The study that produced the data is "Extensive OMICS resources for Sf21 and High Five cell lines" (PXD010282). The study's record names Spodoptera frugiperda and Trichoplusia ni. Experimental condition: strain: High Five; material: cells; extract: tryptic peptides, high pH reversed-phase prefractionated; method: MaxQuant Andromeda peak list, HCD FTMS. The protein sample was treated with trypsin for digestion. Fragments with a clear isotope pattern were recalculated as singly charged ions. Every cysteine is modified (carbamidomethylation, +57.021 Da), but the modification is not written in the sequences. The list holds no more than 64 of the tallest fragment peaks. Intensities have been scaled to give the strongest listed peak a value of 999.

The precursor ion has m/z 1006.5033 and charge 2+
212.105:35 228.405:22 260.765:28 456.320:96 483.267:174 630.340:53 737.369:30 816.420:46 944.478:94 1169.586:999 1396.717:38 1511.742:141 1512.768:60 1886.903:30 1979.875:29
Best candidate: ASAATVDNLPQGAWFPNPR
Conf.: 0.90
Modified residues: none
Formula: C90H134N26O27
Calculated monoisotopic mass: 2010.9912 Da
Precursor error: +0.4 ppm
Share of listed intensity explained: 84%
Taxon: Trichoplusia ni
Fragment matches: y4 at 483.267; y5 at 630.340; y6 at 816.420; y8 at 944.478; y10 at 1169.586; y12 at 1396.717; y13 at 1511.742; b3-18 at 212.105